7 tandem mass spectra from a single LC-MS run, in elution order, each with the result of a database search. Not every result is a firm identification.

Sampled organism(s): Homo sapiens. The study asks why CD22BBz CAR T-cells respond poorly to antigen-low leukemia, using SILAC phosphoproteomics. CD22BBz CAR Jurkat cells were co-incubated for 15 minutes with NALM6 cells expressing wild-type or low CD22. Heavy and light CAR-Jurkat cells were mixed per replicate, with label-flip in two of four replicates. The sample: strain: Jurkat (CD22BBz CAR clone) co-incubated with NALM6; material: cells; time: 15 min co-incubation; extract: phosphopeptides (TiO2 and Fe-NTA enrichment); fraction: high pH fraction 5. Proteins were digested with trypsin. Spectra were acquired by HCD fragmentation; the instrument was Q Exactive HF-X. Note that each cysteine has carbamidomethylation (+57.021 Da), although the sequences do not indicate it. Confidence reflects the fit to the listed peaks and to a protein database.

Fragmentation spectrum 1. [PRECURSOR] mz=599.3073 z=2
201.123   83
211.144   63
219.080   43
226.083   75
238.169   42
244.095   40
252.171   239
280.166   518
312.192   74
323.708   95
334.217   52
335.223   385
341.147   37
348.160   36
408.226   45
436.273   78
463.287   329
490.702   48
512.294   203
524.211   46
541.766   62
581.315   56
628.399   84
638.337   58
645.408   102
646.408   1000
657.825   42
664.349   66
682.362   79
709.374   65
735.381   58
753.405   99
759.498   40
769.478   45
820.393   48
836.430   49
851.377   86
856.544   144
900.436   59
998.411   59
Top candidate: SSS[Phospho]PIPLTPSK[Label:2H(4)]
Est. probability: 0.95
Chemical formula: C49H81[2H]4N12O20P; Cleavages seen: 6 of 10; Taxon: Homo sapiens; Order not shown by the fragments: S1-S3, P6-L7, S10-K11
Explained peaks:
m/z 211.144: internal PI
m/z 238.169: y2
m/z 244.095: b3-98
m/z 312.192: internal PLT
m/z 323.708: y6^2+
m/z 335.223: y3
m/z 341.147: b4-98
m/z 436.273: y4
m/z 463.287: y9-98^2+
m/z 628.399: y6-18
m/z 646.408: y6
m/z 759.498: y7
m/z 856.544: y8

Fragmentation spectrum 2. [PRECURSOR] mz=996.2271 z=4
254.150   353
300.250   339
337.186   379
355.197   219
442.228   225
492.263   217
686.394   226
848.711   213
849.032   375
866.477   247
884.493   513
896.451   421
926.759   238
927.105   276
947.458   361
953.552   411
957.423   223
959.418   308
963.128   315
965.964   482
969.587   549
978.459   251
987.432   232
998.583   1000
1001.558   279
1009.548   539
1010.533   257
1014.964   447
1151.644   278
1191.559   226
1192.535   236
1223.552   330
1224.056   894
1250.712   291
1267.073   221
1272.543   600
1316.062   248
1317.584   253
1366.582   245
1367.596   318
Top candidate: TPPR[Label:13C(6)]DLPTIPGVTSPSSDEPPM[Oxidation]EASQSHLR[Label:13C(6)]NS[Phospho]PEDK[Label:2H(4)]
Est. probability: 0.40
Other possibilities: TPPR[Label:13C(6)]DLPTIPGVTSPSSDEPPM[Oxidation]EASQS[Phospho]HLR[Label:13C(6)]NSPEDK[Label:2H(4)] (prob. 0.10); TPPR[Label:13C(6)]DLPTIPGVTSPSSDEPPM[Oxidation]EAS[Phospho]QSHLR[Label:13C(6)]NSPEDK[Label:2H(4)] (prob. 0.10)
Explained peaks, taking the likeliest candidate:
m/z 254.150: internal PGV
m/z 355.197: internal PGVT
m/z 442.228: internal PGVTS
m/z 492.263: y4
m/z 686.394: b6
m/z 848.711: y22^3+
m/z 866.477: b8-18
m/z 884.493: b8
m/z 957.423: y16-18^2+
m/z 965.964: y17-98^2+
m/z 1014.964: y17^2+
m/z 1151.644: b11
m/z 1223.552: y22-98^2+
m/z 1224.056: y22-98^2+ iso1
m/z 1250.712: b12
m/z 1267.073: y23-98^2+
m/z 1272.543: y22^2+
m/z 1316.062: y23^2+
m/z 1317.584: y24-98^2+
m/z 1366.582: y24^2+

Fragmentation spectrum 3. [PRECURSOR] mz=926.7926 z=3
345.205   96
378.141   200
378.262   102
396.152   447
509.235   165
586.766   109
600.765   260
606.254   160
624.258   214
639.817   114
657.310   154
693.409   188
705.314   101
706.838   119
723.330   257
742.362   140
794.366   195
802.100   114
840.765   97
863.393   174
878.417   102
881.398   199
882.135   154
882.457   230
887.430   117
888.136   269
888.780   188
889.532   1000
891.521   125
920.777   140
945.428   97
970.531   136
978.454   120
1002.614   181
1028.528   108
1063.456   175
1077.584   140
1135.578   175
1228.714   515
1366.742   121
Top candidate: EEHLDVASPDK[Label:2H(4)]ASS[Phospho]PELPVSVENIK[Label:2H(4)]
Est. probability: 0.65
Other possibilities: EEHLDVAS[Phospho]PDK[Label:2H(4)]ASSPELPVSVENIK[Label:2H(4)] (prob. 0.15); EEHLDVASPDK[Label:2H(4)]AS[Phospho]SPELPVSVENIK[Label:2H(4)] (prob. 0.15)
Taxon: Homo sapiens
Explained peaks, taking the likeliest candidate:
m/z 345.205: internal PDK[Label:2H(4)]
m/z 378.141: b3-18
m/z 378.262: y3
m/z 396.152: b3
m/z 509.235: b4
m/z 606.254: b5-18
m/z 624.258: b5
m/z 639.817: b12-18^2+
m/z 693.409: y6
m/z 705.314: b6-18
m/z 723.330: b6
m/z 794.366: b7
m/z 840.765: y23^3+
m/z 863.393: b8-18
m/z 881.398: b8
m/z 889.532: y8
m/z 945.428: b17^2+
m/z 978.454: b9
m/z 1002.614: y9
m/z 1028.528: y19^2+
m/z 1135.578: y21^2+
m/z 1228.714: y11

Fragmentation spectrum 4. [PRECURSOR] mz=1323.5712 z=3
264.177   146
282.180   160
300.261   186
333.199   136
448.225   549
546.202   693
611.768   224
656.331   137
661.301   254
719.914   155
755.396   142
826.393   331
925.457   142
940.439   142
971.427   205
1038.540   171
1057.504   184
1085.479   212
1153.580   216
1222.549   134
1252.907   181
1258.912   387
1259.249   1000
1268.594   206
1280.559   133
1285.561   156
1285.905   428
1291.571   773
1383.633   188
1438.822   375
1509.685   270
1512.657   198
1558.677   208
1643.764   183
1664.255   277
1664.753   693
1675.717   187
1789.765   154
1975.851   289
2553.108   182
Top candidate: R[Label:13C(6)]TS[Phospho]DPSAAVNHVSS[Phospho]TTSLGENYEDDDLVNSDEVM[Oxidation]K[Label:2H(4)]
Est. probability: 0.10
Other possibilities: R[Label:13C(6)]TS[Phospho]DPSAAVNHVS[Phospho]STTSLGENYEDDDLVNSDEVM[Oxidation]K[Label:2H(4)] (prob. 0.10); R[Label:13C(6)]TS[Phospho]DPSAAVNHVSSTTSLGENYEDDDLVNS[Phospho]DEVM[Oxidation]K[Label:2H(4)] (prob. 0.10); R[Label:13C(6)]TS[Phospho]DPSAAVNHVSSTTS[Phospho]LGENYEDDDLVNSDEVM[Oxidation]K[Label:2H(4)] (prob. 0.05)
Explained peaks, taking the likeliest candidate:
m/z 264.177: b2
m/z 333.199: b3-98
m/z 448.225: b4-98
m/z 546.202: b4
m/z 611.768: b11^2+
m/z 661.301: b12^2+
m/z 940.439: b18-98^2+
m/z 971.427: b9
m/z 1085.479: b10
m/z 1222.549: b11

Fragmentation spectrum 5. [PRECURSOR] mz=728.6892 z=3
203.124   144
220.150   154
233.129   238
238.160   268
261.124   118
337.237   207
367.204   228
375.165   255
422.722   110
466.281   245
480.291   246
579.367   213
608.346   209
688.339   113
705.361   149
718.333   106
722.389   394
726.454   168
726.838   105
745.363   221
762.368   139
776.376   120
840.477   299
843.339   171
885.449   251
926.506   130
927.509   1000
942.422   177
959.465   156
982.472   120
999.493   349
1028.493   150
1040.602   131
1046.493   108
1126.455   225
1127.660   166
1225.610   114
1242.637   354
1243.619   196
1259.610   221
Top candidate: GR[Label:13C(6)]PGS[Phospho]GTSGVDSLSNFIESVK[Label:2H(4)]
Est. probability: 0.45
Other possibilities: GR[Label:13C(6)]PGSGT[Phospho]SGVDSLSNFIESVK[Label:2H(4)] (prob. 0.30); GR[Label:13C(6)]PGSGTS[Phospho]GVDSLSNFIESVK[Label:2H(4)] (prob. 0.25)
Taxon: Homo sapiens
Explained peaks, taking the likeliest candidate:
m/z 203.124: b2-17
m/z 220.150: b2
m/z 337.237: y3
m/z 422.722: b10-98^2+
m/z 466.281: y4
m/z 579.367: y5
m/z 688.339: b8-98
m/z 745.363: b9-98
m/z 840.477: y7
m/z 843.339: b9
m/z 885.449: y18-98^2+
m/z 927.509: y8
m/z 942.422: b10
m/z 959.465: b11-98
m/z 1040.602: y9
m/z 1046.493: b12-98
m/z 1126.455: b12-18
m/z 1225.610: y11-17
m/z 1242.637: y11

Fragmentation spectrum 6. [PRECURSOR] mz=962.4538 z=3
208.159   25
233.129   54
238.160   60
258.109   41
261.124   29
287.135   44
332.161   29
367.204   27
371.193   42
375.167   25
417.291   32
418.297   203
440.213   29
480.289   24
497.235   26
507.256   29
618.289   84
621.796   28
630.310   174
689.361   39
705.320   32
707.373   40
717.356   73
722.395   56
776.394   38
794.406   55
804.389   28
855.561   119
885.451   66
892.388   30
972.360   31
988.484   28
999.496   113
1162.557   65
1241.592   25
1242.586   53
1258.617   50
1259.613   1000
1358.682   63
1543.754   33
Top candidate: TSS[Phospho]ISGPLSPAYTGQVPYNYNQLEGR[Label:13C(6)]
Est. probability: 0.30
Other possibilities: TS[Phospho]SISGPLSPAYTGQVPYNYNQLEGR[Label:13C(6)] (prob. 0.30); TSSIS[Phospho]GPLSPAYTGQVPYNYNQLEGR[Label:13C(6)] (prob. 0.20); T[Phospho]SSISGPLSPAYTGQVPYNYNQLEGR[Label:13C(6)] (prob. 0.10)
Taxon: Homo sapiens
Explained peaks, taking the likeliest candidate:
m/z 233.129: internal PY-28
m/z 238.160: y2
m/z 258.109: b3-98
m/z 261.124: internal PY
m/z 287.135: internal TGQ
m/z 332.161: internal PAY
m/z 367.204: y3
m/z 371.193: b4-98
m/z 375.167: internal PYN
m/z 480.289: y4
m/z 618.289: internal PAYTGQ
m/z 621.796: y10-17^2+
m/z 630.310: y10^2+
m/z 722.395: y6
m/z 885.451: y7
m/z 892.388: b9-18
m/z 988.484: y17^2+
m/z 999.496: y8
m/z 1162.557: y9
m/z 1241.592: y10-18
m/z 1242.586: y10-17
m/z 1259.613: y10
m/z 1358.682: y11
m/z 1543.754: y13

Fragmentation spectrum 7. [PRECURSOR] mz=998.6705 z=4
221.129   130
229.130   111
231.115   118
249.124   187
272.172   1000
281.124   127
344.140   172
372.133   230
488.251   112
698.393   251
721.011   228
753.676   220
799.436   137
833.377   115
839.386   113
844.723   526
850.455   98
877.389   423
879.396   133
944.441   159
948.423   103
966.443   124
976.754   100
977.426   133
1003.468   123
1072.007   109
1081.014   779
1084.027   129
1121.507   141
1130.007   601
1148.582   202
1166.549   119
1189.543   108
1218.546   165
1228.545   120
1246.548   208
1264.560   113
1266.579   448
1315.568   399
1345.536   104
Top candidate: FTLGS[Phospho]PLTS[Phospho]PGGSPGGCPGEETWHQQYGLGHSLS[Phospho]PR
Est. probability: 0.50
Other possibilities: FTLGS[Phospho]PLTSPGGS[Phospho]PGGCPGEETWHQQYGLGHSLS[Phospho]PR (prob. 0.20); FTLGS[Phospho]PLTS[Phospho]PGGSPGGCPGEETWHQQYGLGHS[Phospho]LSPR (prob. 0.05)
Explained peaks, taking the likeliest candidate:
m/z 221.129: a2
m/z 231.115: b2-18
m/z 249.124: b2
m/z 272.172: y2
m/z 372.133: internal PGGC
m/z 488.251: b5-98
m/z 698.393: b7-98
m/z 753.676: y19^3+
m/z 799.436: b8-98
m/z 833.377: y7
m/z 877.389: y23^3+
m/z 879.396: b8-18
m/z 966.443: b9-98
m/z 976.754: y27^3+
m/z 1003.468: y9
m/z 1081.014: y19-98^2+
m/z 1121.507: y19-17^2+
m/z 1130.007: y19^2+
m/z 1166.549: y10
m/z 1189.543: y21-98^2+
m/z 1264.560: b13-98
m/z 1266.579: y23-98^2+
m/z 1315.568: y23^2+